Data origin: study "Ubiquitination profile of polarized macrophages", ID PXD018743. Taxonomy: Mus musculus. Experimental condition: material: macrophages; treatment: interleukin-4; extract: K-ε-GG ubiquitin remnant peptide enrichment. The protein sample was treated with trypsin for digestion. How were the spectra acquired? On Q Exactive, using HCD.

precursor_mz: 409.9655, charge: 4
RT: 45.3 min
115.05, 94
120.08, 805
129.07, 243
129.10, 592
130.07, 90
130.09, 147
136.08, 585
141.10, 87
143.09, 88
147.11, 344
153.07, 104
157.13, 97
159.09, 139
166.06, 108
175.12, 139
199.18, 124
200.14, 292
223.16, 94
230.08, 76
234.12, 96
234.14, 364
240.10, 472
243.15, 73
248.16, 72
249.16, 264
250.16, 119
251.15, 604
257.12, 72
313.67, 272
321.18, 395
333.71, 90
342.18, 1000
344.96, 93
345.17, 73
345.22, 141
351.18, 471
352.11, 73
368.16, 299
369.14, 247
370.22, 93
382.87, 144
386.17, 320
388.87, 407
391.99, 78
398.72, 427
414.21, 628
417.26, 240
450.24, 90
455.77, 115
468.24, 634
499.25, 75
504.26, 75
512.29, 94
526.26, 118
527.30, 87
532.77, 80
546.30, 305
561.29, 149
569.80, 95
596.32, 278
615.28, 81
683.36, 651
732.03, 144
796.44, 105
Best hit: QQELDNLLHEK[GG]R
How sure: near certain
Other candidates: -
Elemental formula: C68H113N23O24
Mass error: +0.0 ppm
Intensity explained: 33%
Cleavages seen: 9 of 11
From protein: Transducin beta-like protein 3 (Tbl3, Q8C4J7)
Position in protein: 654-665
Species: Mus musculus
Precursor neutral mass: 1635.833 Da
Ions assigned:
ion	m/z
y1	175.12
b2-17	240.10
b2	257.12
y9^4+	313.67
y4^2+	342.18
b3-18	368.16
b3-17	369.14
b3	386.17
y5^2+	398.72
y2	417.26
b4	499.25
y7^2+	512.29
y3	546.30
y8-17^2+	561.29
y8^2+	569.80
y4	683.36
y5	796.44